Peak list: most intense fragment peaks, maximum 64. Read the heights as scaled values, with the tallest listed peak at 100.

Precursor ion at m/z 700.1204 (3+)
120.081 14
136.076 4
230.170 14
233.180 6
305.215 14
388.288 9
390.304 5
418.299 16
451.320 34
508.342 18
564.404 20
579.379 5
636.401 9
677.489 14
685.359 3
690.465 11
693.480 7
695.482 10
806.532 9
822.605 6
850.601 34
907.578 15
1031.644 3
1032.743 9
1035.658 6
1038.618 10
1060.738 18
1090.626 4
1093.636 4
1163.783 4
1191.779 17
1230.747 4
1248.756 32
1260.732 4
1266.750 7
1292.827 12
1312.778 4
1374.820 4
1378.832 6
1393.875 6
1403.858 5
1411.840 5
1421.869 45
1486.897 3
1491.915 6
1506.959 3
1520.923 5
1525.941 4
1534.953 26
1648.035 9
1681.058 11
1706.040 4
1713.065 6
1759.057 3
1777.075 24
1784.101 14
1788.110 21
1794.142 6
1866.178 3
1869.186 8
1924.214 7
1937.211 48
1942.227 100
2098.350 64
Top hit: [+304.2071]-LK[+304.2071]PLMTELLK[+304.2071]
Assignment confidence: confident
Molecular formula: C79[13C]21H175N15[15N]6O23S | Error: -1.1 ppm | Intensity explained: 52% | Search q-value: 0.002 | Peptide ends: one end was not made by the enzyme | Residues the ladder does not order: P3-L4
Peak labels:
120.081 14 n/a
136.076 4 n/a
230.170 14 n/a
233.180 6 n/a
305.215 14 whole tag
388.288 9 n/a
390.304 5 a1
418.299 16 b1
451.320 34 y1
508.342 18 n/a
564.404 20 y2
579.379 5 n/a
636.401 9 n/a
677.489 14 y3
685.359 3 internal PLMTEL
690.465 11 n/a
693.480 7 n/a
695.482 10 n/a
806.532 9 y4
822.605 6 a2
850.601 34 b2
907.578 15 y5
1031.644 3 n/a
1032.743 9 a4
1035.658 6 n/a
1038.618 10 y6
1060.738 18 b4
1090.626 4 n/a
1093.636 4 n/a
1163.783 4 a5
1191.779 17 b5
1230.747 4 y8-18
1248.756 32 y8
1260.732 4 n/a
1266.750 7 n/a
1292.827 12 b6
1312.778 4 n/a
1374.820 4 n/a
1378.832 6 n/a
1393.875 6 a7
1403.858 5 b7-18
1411.840 5 n/a
1421.869 45 b7
1486.897 3 n/a
1491.915 6 n/a
1506.959 3 a8
1520.923 5 n/a
1525.941 4 n/a
1534.953 26 b8
1648.035 9 b9
1681.058 11 y9
1706.040 4 n/a
1713.065 6 n/a
1759.057 3 n/a
1777.075 24 n/a
1784.101 14 n/a
1788.110 21 n/a
1794.142 6 n/a
1866.178 3 n/a
1869.186 8 n/a
1924.214 7 n/a
1937.211 48 n/a
1942.227 100 n/a
2098.350 64 prec

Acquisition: Taxon: Rattus norvegicus. Sample conditions: material: hippocampus; time: young adult (8 weeks old at start); tmt mix: ethanol gavage and water gavage rats; fraction: 1. Protease: trypsin. Data were collected on Q Exactive HF.